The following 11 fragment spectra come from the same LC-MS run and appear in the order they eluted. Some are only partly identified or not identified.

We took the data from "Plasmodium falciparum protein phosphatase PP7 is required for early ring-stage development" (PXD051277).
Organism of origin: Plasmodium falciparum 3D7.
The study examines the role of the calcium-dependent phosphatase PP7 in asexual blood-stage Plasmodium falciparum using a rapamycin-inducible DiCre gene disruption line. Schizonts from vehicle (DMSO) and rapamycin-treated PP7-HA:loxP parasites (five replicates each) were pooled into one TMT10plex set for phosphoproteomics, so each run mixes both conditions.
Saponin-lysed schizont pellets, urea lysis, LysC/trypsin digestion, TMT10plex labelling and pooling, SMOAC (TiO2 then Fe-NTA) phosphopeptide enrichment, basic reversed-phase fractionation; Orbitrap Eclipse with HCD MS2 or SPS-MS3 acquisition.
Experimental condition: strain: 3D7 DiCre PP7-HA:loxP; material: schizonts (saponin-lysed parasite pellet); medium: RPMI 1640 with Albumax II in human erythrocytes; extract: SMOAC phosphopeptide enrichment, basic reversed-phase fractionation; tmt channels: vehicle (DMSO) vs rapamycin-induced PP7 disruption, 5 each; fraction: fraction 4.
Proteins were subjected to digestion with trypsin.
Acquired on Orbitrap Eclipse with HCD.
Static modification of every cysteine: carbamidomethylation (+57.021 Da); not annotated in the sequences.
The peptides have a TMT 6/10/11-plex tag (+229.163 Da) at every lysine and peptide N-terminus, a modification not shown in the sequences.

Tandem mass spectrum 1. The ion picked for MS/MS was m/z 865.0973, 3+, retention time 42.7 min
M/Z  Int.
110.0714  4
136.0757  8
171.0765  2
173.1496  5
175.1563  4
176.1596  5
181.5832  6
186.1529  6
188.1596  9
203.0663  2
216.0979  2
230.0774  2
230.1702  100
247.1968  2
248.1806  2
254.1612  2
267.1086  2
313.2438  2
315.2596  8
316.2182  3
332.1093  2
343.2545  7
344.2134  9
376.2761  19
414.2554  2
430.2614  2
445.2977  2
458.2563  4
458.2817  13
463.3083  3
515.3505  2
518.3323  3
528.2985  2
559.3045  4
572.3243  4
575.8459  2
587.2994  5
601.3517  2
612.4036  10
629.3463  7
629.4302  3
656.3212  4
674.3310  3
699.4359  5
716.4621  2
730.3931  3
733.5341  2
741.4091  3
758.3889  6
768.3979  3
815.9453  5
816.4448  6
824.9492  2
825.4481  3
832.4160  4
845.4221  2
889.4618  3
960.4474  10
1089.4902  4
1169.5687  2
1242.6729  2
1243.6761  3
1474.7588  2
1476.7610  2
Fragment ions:
  230.17 cleaved tag
  316.22 a(1)
  344.21 b(1)
  376.28 y(1)
  430.26 a(2)
  458.26 b(2)
  518.33 y(5) 2+
  559.30 a(3)
  575.85 y(6) 2+
  587.30 b(3)
  656.32 b(4)-H2O
  674.33 b(4)
  733.53 y(2)
Matches:
  NNESLT[+79.9663]NTSGDDTSNKK isolated at M+1, probability 35%
  NNESLTNTS[+79.9663]GDDTSNKK isolated at M+1, probability 30%
  NNESLTNT[+79.9663]SGDDTSNKK isolated at M+1, probability 20%
The doubt is over which residue is modified.
Source protein: Ribonuclease, putative (PF3D7_0615400, C6KSZ5) | Location: 607-623

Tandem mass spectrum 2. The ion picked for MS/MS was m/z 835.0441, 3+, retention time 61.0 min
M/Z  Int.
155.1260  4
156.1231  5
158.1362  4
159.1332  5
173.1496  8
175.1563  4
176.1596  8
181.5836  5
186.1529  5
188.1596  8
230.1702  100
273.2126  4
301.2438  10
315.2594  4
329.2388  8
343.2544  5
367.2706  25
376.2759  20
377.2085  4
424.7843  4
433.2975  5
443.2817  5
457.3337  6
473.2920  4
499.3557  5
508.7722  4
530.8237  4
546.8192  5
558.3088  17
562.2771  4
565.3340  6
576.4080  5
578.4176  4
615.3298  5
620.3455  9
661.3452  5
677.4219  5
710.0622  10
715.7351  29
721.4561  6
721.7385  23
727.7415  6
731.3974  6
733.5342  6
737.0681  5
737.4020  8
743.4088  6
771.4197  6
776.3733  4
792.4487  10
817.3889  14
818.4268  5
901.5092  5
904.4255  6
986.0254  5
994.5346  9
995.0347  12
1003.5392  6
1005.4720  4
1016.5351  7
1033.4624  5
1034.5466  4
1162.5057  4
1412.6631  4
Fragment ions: nothing assigned
Matches: unknown

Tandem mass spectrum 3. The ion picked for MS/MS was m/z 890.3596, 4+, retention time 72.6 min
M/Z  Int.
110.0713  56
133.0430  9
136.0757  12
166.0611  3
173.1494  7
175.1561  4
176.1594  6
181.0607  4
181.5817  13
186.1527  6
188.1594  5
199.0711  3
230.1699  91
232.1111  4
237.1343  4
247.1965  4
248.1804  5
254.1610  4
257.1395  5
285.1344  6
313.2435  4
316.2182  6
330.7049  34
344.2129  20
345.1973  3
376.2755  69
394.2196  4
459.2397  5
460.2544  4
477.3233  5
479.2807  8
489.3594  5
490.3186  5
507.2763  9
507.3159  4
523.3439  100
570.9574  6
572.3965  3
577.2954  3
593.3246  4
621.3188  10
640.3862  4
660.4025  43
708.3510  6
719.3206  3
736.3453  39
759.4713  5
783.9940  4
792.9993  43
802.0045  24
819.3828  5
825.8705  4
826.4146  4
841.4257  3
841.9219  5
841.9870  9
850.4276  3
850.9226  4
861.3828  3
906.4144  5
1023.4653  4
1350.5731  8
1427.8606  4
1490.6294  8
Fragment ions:
  110.07 Imm-H
  133.04 Imm-C(cam)
  136.08 Imm-Y
  230.17 cleaved tag
  237.13 int. VH
  254.16 int. PR
  257.14 int. HF-CO
  285.13 int. HF
  316.22 a(1)
  330.70 y(3) 2+
  344.21 b(1)
  376.28 y(1)
  460.25 y(5) 2+
  479.28 a(2)
  507.28 b(2)
  523.34 y(2)
  593.32 a(3)
  621.32 b(3)
  660.40 y(3)
  708.35 a(4)
  719.32 b(4)-NH3
  736.35 b(4)
  759.47 y(4)
  819.38 b(5)-CH4SO
Matches:
  NYNDM[+15.9949]S[+79.9663]TNNDGT[+79.9663]PRS[+79.9663]AASEECVHFK, probability 20%
  NYNDM[+15.9949]S[+79.9663]TNNDGT[+79.9663]PRSAAS[+79.9663]EECVHFK, probability 15%
  NYNDM[+15.9949]S[+79.9663]T[+79.9663]NNDGT[+79.9663]PRSAASEECVHFK, probability 10%
  NYNDM[+15.9949]STNNDGT[+79.9663]PRS[+79.9663]AAS[+79.9663]EECVHFK, probability 10%
The doubt is over which residue is modified.

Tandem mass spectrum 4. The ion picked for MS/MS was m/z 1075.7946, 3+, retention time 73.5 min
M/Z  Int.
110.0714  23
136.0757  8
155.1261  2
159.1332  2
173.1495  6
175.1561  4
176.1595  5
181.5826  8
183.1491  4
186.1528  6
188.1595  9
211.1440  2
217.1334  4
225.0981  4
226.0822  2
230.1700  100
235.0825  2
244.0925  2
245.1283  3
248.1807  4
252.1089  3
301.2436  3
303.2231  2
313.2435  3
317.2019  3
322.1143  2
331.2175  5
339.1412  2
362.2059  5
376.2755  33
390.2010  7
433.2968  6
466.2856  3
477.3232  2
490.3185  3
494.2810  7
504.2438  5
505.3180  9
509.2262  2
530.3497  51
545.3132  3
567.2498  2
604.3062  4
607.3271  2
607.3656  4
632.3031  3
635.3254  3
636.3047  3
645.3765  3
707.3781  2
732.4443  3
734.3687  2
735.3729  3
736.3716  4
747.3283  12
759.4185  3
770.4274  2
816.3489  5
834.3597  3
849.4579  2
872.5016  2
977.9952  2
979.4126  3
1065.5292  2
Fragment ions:
  110.07 Imm-H
  136.08 Imm-Y
  183.15 int. PL-CO
  211.14 int. PL
  225.10 int. HS
  230.17 cleaved tag
  244.09 int. QD
  252.11 int. NH
  339.14 int. NHS
  362.21 a(1)
  376.28 y(1)
  390.20 b(1)
  433.30 y(2)
  504.24 b(2)
  530.35 y(3)
  604.31 a(3)
  632.30 b(3)
  645.38 y(4)
  747.33 b(4)
  759.42 y(5)
  816.35 b(5)-H2O
  834.36 b(5)
  872.50 y(6)
  979.41 b(6)-H2O
Matches:
  CNQDSYS[+79.9663]TNEEPLS[+79.9663]NHSINDPGK isolated at M+1, probability 25%
  CNQDSYS[+79.9663]TNEEPLSNHS[+79.9663]INDPGK isolated at M+1, probability 15%
  CNQDSYSTNEEPLS[+79.9663]NHS[+79.9663]INDPGK isolated at M+1, probability 10%
  CNQDSYST[+79.9663]NEEPLS[+79.9663]NHSINDPGK isolated at M+1, probability 10%
The doubt is over which residue is modified.

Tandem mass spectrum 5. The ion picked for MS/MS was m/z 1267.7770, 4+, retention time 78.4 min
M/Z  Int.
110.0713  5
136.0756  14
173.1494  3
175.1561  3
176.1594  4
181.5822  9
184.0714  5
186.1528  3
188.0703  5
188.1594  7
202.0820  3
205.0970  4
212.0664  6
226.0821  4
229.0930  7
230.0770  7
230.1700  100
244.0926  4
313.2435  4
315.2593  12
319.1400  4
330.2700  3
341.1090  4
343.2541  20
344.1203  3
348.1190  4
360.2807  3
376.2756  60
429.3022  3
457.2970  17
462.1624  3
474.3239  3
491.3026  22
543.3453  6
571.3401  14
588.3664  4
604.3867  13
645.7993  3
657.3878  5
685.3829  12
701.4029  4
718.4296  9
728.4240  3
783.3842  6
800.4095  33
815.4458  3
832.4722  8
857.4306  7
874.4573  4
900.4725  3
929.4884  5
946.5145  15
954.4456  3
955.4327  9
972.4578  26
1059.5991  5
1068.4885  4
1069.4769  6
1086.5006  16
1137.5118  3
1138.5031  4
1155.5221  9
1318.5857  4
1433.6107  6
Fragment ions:
  110.07 Imm-H
  136.08 Imm-Y
  184.07 int. NS-H2O
  202.08 int. NS
  226.08 int. NE-H2O
  229.09 int. NN
  230.08 int. ND
  230.17 cleaved tag
  244.09 int. NE
  315.26 a(1)
  343.25 b(1)
  344.12 int. NND
  376.28 y(1)
  429.30 a(2)
  457.30 b(2)
  491.30 y(2)
  543.35 a(3)
  571.34 b(3)
  604.39 y(3)
  657.39 a(4)
  685.38 b(4)
  701.40 y(4)-NH3
  718.43 y(4)
  783.38 b(5)-NH3
  800.41 b(5)
  815.45 y(5)-NH3
  832.47 y(5)
  857.43 b(6)
  929.49 y(6)-NH3
  946.51 y(6)
  954.45 b(7)-H2O
  955.43 b(7)-NH3
  972.46 b(7)
  1059.60 y(7)
  1068.49 b(8)-H2O
  1069.48 b(8)-NH3
  1086.50 b(8)
  1155.52 b(9)-H3PO4
  1318.59 b(10)-H3PO4
  1433.61 b(11)-H3PO4
Matches:
  LNNNDGDNS[+79.9663]YDNENDM[+15.9949]INNDYNERHS[+79.9663]GNNSYINNNLDK isolated at M+1, probability 30%
  LNNNDGDNS[+79.9663]YDNENDM[+15.9949]INNDYNERHSGNNS[+79.9663]YINNNLDK isolated at M+1, probability 25%
  LNNNDGDNS[+79.9663]YDNENDM[+15.9949]INNDY[+79.9663]NERHSGNNSYINNNLDK isolated at M+1, probability 15%
  LNNNDGDNS[+79.9663]YDNENDM[+15.9949]INNDYNERHSGNNSY[+79.9663]INNNLDK isolated at M+1, probability 10%
The doubt is over which residue is modified.
Source protein: Major facilitator superfamily-related transporter, putative (PF3D7_0614300, C6KSY4) | Location: 501-538

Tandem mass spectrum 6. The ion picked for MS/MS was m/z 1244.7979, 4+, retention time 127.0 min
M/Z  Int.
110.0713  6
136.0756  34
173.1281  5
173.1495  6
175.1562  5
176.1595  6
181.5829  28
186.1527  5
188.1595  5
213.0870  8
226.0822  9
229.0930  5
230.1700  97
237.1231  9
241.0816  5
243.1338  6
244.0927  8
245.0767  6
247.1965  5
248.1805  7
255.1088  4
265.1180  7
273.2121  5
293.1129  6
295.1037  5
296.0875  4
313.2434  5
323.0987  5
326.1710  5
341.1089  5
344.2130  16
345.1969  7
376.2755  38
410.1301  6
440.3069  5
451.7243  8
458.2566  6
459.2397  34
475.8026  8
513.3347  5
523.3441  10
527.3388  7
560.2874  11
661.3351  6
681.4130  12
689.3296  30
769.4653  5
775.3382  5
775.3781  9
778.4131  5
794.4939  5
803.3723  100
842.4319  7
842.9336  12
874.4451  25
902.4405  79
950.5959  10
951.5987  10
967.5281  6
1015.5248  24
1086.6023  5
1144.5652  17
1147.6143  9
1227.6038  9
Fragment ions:
  136.08 Imm-Y
  226.08 int. EN-H2O
  229.09 int. NN
  230.17 cleaved tag
  237.12 int. TY-CO
  243.13 int. IE
  244.09 int. EN
  245.08 int. DE
  265.12 int. TY
  293.11 int. YE
  344.21 b(1)
  376.28 y(1)
  459.24 b(2)
  475.80 y(6) 2+
  523.34 y(2)
  560.29 b(3)
  661.34 a(4)
  681.41 y(4)
  689.33 b(4)
  775.38 a(5)
  794.49 y(5)
  803.37 b(5)
  842.43 y(11) 2+
  842.93 y(11) 2+ iso1
  874.45 a(6)
  902.44 b(6)
  950.60 y(6)
  951.60 y(6) iso1
  1015.52 b(7)
  1144.57 b(8)
  1227.60 b(9)-H2O
Matches:
  NDTENVIETYENNAS[+79.9663]LNESNDEENEDEYYYDRIGTFK isolated at M+1, probability 25%
  NDTENVIETYENNASLNES[+79.9663]NDEENEDEYYYDRIGTFK isolated at M+1, probability 25%
  NDTENVIET[+79.9663]YENNASLNESNDEENEDEYYYDRIGTFK isolated at M+1, probability 20%
  NDTENVIETY[+79.9663]ENNASLNESNDEENEDEYYYDRIGTFK isolated at M+1, probability 10%
The doubt is over which residue is modified.

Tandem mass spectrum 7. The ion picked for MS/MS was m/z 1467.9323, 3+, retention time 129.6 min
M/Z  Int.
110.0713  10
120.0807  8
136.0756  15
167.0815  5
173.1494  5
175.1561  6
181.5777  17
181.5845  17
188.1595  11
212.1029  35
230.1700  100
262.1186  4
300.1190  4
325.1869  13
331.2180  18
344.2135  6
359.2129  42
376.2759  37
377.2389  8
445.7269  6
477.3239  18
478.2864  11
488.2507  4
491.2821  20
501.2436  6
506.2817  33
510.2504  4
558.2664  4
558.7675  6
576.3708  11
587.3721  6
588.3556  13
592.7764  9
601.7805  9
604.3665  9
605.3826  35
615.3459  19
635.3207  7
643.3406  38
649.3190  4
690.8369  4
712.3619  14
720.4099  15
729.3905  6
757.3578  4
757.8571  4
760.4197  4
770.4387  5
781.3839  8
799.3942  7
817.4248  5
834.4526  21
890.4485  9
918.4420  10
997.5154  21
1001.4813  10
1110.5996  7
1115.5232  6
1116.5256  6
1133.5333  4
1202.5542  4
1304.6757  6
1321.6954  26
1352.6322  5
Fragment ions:
  110.07 Imm-H
  120.08 Imm-F
  136.08 Imm-Y
  212.10 int. PN
  230.17 cleaved tag
  262.12 int. FN
  325.19 int. PNI
  331.22 a(1)
  359.21 b(1)
  376.28 y(1)
  477.32 y(2)
  478.29 a(2)
  488.25 int. YPNI
  506.28 b(2)
  587.37 y(3)-H2O
  588.36 y(3)-NH3
  605.38 y(3)
  615.35 a(3)
  643.34 b(3)
  712.36 b(4)-H2O
  720.41 y(4)
  799.39 b(5)-H3PO4
  817.42 y(5)-NH3
  834.45 y(5)
  997.52 y(6)
  1110.60 y(7)
  1304.68 y(9)-NH3
  1321.70 y(9)
Matches:
  EFHSS[+79.9663]HT[+79.9663]NS[+79.9663]ITNGYTDT[+79.9663]FNNTYPNIYNDQTK, probability 10%
  EFHSS[+79.9663]HT[+79.9663]NS[+79.9663]ITNGYTDTFNNT[+79.9663]YPNIYNDQTK, probability 5%
  EFHSS[+79.9663]HT[+79.9663]NSIT[+79.9663]NGYTDT[+79.9663]FNNTYPNIYNDQTK, probability 5%
  EFHSS[+79.9663]HT[+79.9663]NSITNGYT[+79.9663]DT[+79.9663]FNNTYPNIYNDQTK, probability 5%
The doubt is over which residue is modified.

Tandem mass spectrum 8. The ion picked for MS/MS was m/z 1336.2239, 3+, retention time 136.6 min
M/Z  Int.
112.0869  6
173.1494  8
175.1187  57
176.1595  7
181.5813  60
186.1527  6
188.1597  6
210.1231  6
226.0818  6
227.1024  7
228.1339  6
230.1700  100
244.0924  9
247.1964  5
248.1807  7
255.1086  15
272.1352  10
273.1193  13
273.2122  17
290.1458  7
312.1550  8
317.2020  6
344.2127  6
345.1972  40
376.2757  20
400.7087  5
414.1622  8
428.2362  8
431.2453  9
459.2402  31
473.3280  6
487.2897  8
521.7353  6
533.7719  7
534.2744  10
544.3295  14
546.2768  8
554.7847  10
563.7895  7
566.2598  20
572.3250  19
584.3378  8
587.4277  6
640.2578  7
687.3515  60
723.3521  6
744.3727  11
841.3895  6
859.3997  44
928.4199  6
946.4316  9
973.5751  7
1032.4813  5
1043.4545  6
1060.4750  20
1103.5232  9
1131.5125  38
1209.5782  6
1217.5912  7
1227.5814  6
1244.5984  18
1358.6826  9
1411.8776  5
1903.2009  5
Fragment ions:
  112.09 Imm-R-NH3
  175.12 y(1)
  226.08 int. NE-H2O
  228.13 int. NL
  230.17 cleaved tag
  244.09 int. NE
  272.14 y(2)-H2O
  273.12 y(2)-NH3
  290.15 y(2)
  317.20 a(1)
  345.20 b(1)
  400.71 y(6)-H3PO4 2+
  428.24 y(3)-H2O
  431.25 a(2)
  459.24 b(2)
  544.33 a(3)
  572.33 b(3)
  584.34 y(4)-H2O
  687.35 b(4)
  744.37 b(5)
  841.39 b(6)-H2O
  859.40 b(6)
  928.42 b(7)-H2O
  946.43 b(7)
  1032.48 a(8)
  1043.45 b(8)-NH3
  1060.48 b(8)
  1103.52 a(9)
  1131.51 b(9)
  1244.60 b(10)
Matches:
  DNLDGDSNAIIES[+79.9663]INEVM[+15.9949]NAEDAS[+79.9663]SVS[+79.9663]ERRDR, probability 35%
  DNLDGDSNAIIES[+79.9663]INEVM[+15.9949]NAEDASS[+79.9663]VS[+79.9663]ERRDR, probability 25%
  DNLDGDSNAIIESINEVM[+15.9949]NAEDAS[+79.9663]S[+79.9663]VS[+79.9663]ERRDR, probability 15%
  DNLDGDSNAIIES[+79.9663]INEVM[+15.9949]NAEDAS[+79.9663]S[+79.9663]VSERRDR, probability 10%
The doubt is over which residue is modified.
Source protein: U4/U6.U5 small nuclear ribonucleoprotein, putative (PF3D7_0818000, C0H4V5) | Location: 51-82

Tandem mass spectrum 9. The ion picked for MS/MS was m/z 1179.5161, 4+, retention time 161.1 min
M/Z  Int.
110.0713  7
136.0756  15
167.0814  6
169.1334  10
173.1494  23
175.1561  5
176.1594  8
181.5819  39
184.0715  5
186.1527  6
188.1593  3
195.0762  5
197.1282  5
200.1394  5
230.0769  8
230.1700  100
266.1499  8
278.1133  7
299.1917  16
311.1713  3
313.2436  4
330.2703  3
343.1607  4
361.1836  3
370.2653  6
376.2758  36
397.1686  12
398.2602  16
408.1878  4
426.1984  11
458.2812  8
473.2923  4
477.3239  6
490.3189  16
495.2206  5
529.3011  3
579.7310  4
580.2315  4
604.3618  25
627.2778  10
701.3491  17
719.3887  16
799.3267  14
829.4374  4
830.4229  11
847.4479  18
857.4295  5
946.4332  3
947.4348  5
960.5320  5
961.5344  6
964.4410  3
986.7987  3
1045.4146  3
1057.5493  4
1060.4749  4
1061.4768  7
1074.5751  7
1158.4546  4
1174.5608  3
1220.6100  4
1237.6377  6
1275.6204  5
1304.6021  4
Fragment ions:
  110.07 Imm-H
  136.08 Imm-Y
  169.13 int. PV-CO
  197.13 int. PV
  230.08 int. ND
  230.17 cleaved tag
  278.11 int. YN
  311.17 int. PVN
  343.16 int. NDI
  376.28 y(1)
  397.17 b(1)
  398.26 b(2)-H3PO4
  426.20 int. PVND
  473.29 y(2)-NH3
  490.32 y(2)
  529.30 b(3)-H3PO4
  604.36 y(3)
  627.28 b(3)
  701.35 b(5)-H3PO4
  719.39 y(4)
  799.33 b(5)
  829.44 y(5)-H2O
  830.42 y(5)-NH3
  847.45 y(5)
  946.43 b(7)-H3PO4
  960.53 y(6)
  961.53 y(6) iso1
  1057.55 y(7)-NH3
  1060.47 b(8)-H3PO4
  1074.58 y(7)
  1158.45 b(8)
  1174.56 y(17) 2+
  1220.61 y(8)-NH3
  1237.64 y(8)
Matches:
  S[+79.9663]VMGDMNNLELNS[+79.9663]LHRS[+79.9663]ELYS[+79.9663]PVNDIYNIQDNNK, probability 40%
  S[+79.9663]VMGDMNNLELNSLHRS[+79.9663]ELY[+79.9663]S[+79.9663]PVNDIYNIQDNNK, probability 20%
  S[+79.9663]VMGDMNNLELNS[+79.9663]LHRSELY[+79.9663]S[+79.9663]PVNDIYNIQDNNK, probability 20%
  S[+79.9663]VMGDMNNLELNS[+79.9663]LHRS[+79.9663]ELY[+79.9663]SPVNDIYNIQDNNK, probability 5%
The doubt is over which residue is modified.
Source protein: Rad21/Rec8-like protein N-terminal domain-containing protein (PF3D7_1440100, Q8IL69) | Location: 318-351

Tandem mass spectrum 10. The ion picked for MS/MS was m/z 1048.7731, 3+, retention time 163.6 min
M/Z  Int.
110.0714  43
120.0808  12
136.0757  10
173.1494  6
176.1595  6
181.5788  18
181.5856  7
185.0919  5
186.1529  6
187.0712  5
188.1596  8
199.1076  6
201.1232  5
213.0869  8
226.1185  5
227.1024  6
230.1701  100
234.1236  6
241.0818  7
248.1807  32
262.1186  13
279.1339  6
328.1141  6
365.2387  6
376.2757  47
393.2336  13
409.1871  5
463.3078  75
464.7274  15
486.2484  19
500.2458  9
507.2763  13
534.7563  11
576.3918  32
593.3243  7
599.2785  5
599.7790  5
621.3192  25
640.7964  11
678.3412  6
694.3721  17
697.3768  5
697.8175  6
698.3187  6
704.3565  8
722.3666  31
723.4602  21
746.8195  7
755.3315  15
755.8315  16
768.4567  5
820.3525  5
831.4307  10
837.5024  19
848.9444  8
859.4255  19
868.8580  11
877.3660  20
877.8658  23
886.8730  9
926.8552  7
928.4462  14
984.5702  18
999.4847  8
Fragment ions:
  110.07 Imm-H
  120.08 Imm-F
  136.08 Imm-Y
  201.12 int. IS
  230.17 cleaved tag
  234.12 int. FN-CO
  262.12 int. FN
  365.24 a(1)
  376.28 y(1)
  393.23 b(1)
  409.19 int. FNF
  463.31 y(2)
  464.73 b(6)-H3PO4 2+
  500.25 b(7)-H3PO4 2+
  507.28 b(2)
  576.39 y(3)
  593.32 a(3)
  621.32 b(3)
  694.37 a(4)
  704.36 b(4)-H2O
  722.37 b(4)
  723.46 y(4)
  831.43 a(5)
  837.50 y(5)
  859.43 b(5)
  928.45 b(6)-H3PO4
  984.57 y(6)
  999.48 b(7)-H3PO4
Matches:
  YNNTHS[+79.9663]AS[+79.9663]ET[+79.9663]NDEDIFNFISK, probability 98%
Mods: phosphorylation on S6, phosphorylation on S8 and phosphorylation on T10 | Error: +0.2 ppm | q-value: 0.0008 | Source protein: Ribonuclease, putative (PF3D7_0615400, C6KSZ5) | Location: 1781-1801 | Order not fixed by the main ion series: S6-I15

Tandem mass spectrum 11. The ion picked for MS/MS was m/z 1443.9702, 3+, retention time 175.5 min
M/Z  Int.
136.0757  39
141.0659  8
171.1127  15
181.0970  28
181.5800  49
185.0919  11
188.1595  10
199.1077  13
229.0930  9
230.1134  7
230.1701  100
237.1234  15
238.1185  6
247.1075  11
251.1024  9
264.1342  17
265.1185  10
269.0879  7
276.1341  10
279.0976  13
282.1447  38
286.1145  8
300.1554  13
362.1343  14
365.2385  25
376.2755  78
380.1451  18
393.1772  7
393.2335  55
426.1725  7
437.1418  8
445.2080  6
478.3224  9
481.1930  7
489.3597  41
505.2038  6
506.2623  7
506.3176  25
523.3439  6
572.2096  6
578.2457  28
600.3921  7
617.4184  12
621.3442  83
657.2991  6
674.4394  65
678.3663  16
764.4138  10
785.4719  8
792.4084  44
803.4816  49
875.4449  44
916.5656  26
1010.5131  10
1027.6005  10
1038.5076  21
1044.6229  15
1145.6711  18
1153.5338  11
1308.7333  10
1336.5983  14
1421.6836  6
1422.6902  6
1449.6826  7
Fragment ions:
  136.08 Imm-Y
  171.11 int. GI
  181.10 int. PT-H2O
  199.11 int. PT
  229.09 int. NN
  230.11 int. TQ
  230.17 cleaved tag
  237.12 int. YT-CO
  247.11 int. YT-H2O
  251.10 int. YS
  265.12 int. YT
  279.10 int. YD
  282.14 int. IEG-H2O
  286.11 int. NNG
  300.16 int. IEG
  362.13 int. DYT-H2O
  365.24 a(1)
  376.28 y(1)
  380.15 int. DYT
  393.18 int. YTQ
  393.23 b(1)
  478.32 a(2)
  489.36 y(2)
  506.26 int. YTQI
  506.32 b(2)
  600.39 y(3)-NH3
  617.42 y(3)
  621.34 b(3)
  674.44 y(4)
  678.37 b(4)
  764.41 a(5)
  785.47 y(5)-H2O
  792.41 b(5)
  803.48 y(5)
  875.44 b(6)-H3PO4
  916.57 y(6)
  1027.60 y(7)-NH3
  1038.51 b(7)-H3PO4
  1044.62 y(7)
  1145.67 y(8)
  1153.53 b(8)-H3PO4
  1308.73 y(9)
Matches:
  YIDGNT[+79.9663]YDS[+79.9663]NIYSANNGIPTT[+79.9663]YDYTQIEGQLK, probability 35%
  YIDGNT[+79.9663]YDS[+79.9663]NIYSANNGIPT[+79.9663]TYDYTQIEGQLK, probability 30%
  YIDGNT[+79.9663]YDSNIYSANNGIPT[+79.9663]T[+79.9663]YDYTQIEGQLK, probability 15%
The doubt is over which residue is modified.